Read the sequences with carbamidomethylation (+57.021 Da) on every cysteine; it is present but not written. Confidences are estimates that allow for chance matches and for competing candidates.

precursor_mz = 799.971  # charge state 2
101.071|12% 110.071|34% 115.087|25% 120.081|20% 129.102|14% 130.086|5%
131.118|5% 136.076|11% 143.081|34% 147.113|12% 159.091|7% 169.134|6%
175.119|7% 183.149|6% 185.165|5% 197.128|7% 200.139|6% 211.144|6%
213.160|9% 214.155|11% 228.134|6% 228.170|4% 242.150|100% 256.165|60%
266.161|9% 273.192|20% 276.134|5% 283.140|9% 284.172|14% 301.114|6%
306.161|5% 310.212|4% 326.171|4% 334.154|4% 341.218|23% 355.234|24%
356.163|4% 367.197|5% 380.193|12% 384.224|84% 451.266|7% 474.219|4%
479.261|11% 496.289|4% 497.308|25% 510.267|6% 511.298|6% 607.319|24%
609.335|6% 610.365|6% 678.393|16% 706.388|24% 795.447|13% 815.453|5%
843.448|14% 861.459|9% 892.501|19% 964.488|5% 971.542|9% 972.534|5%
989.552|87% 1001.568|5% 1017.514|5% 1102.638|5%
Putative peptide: [Carbamyl]-VLQLLPPGQVQVHK
Confidence in the match: very high
Modifications: carbamylation on the N-terminus
Formula: C73H123N21O19
Intensity explained: 72%
Protein: V-type proton ATPase 116 kDa subunit a 3 (TCIRG1, Q13488)
Location: 285-298
Observed mass: 1597.927 Da
Order not fixed by the main ion series: G8-Q9, Q11-V12
Peak assignments:
m/z 101.071: Imm-Q
m/z 110.071: Imm-H
m/z 115.087: a1
m/z 129.102: y1-18
m/z 130.086: y1-17
m/z 143.081: b1
m/z 147.113: y1
m/z 183.149: int LP-28
m/z 200.139: int QV-28
m/z 211.144: int LP
m/z 214.155: int LQ-28
m/z 228.134: int QV
m/z 228.170: a2
m/z 242.150: int LQ
m/z 256.165: b2
m/z 266.161: y2-18
m/z 283.140: int PGQ
m/z 284.172: y2
m/z 355.234: int LQL
m/z 367.197: b3-17
m/z 380.193: int PPGQ
m/z 384.224: b3
m/z 479.261: int PPGQV
m/z 497.308: b4
m/z 510.267: int PGQVQ
m/z 511.298: y4
m/z 607.319: int PPGQVQ
m/z 609.335: int PGQVQV
m/z 610.365: y5
m/z 795.447: y7
m/z 892.501: y8
m/z 989.552: y9
m/z 1102.638: y10

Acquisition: Source organism: Homo sapiens. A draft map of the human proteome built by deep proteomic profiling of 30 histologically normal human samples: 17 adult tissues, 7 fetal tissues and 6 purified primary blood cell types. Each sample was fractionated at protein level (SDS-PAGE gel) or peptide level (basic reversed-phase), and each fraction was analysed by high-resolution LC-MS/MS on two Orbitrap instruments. Sample conditions: clinical group: histologically normal; time: adult; material: monocytes; extract: basic reversed-phase peptide fractionation; method: basic reversed-phase fractionation, LTQ Orbitrap Velos; fraction: 02. The enzyme used for digestion was trypsin. MS2 fragmentation method: HCD.